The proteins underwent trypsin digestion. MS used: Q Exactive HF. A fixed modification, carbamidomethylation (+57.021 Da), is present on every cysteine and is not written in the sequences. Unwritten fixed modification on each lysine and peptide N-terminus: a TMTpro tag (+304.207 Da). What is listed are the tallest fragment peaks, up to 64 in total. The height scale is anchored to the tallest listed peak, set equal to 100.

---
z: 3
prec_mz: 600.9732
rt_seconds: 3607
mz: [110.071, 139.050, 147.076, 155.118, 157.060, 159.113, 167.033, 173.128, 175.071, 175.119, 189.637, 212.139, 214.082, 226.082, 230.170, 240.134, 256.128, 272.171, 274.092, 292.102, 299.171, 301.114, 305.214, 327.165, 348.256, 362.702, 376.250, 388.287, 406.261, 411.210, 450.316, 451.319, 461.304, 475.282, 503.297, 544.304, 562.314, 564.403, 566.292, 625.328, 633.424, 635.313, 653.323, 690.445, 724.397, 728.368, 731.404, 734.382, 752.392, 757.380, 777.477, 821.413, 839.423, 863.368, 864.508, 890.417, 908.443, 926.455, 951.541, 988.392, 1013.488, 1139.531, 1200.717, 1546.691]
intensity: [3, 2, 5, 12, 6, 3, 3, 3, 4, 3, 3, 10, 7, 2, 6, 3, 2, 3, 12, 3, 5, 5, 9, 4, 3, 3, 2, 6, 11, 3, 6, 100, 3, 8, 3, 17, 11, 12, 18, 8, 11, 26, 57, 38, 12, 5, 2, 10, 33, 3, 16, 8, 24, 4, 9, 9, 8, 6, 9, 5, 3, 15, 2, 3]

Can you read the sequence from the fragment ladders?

Precursor m/z 600.9732, charge 3+, neutral mass 1799.898 Da.

With water plus a proton (19.018) as the starting point, the y ladder from the C-terminus reads:
y1 451.319: +432.301 = K(+304.21)
y2 564.403: +113.084 = L/I
y3 731.404: +167.001 = S(+79.97)
Intact peptide (MH+) less the final y ion: 1069.50 = an unassigned stretch

b ladder, starting at 1.007 for a proton, read from the N-terminus:
b1 406.261: +405.254 = T with the terminal +304.21
b2 566.292: +160.031 = C(+57.02)
b3 653.323: +87.031 = S
b4 752.392: +99.069 = V
b5 839.423: +87.031 = S
b6 926.455: +87.032 = S
b7 1013.488: +87.033 = S

Between the cleavages of b 1013.488 and y 731.404, by the precursor mass: 57.02 = G

Record: peptide TCSVSSSGS[Phospho]IK, matched; mass 1799.899 Da, calculated. The ladders do not distinguish L from I.

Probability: 99%
Fragment assignments:
147.076,int(SS-CO)
157.060,int(SS-H2O)
175.071,int(SS)
305.214,cleaved tag
406.261,b1+
451.319,y1+
564.403,y2+
566.292,b2+
625.328,a3+
633.424,y3-H3PO4+
635.313,b3-H2O+
653.323,b3+
690.445,y4-H3PO4+
724.397,a4+
731.404,y3+
734.382,b4-H2O+
752.392,b4+
777.477,y5-H3PO4+
821.413,b5-H2O+
839.423,b5+
864.508,y6-H3PO4+
908.443,b6-H2O+
926.455,b6+
951.541,y7-H3PO4+
1013.488,b7+
1139.531,b9-H3PO4+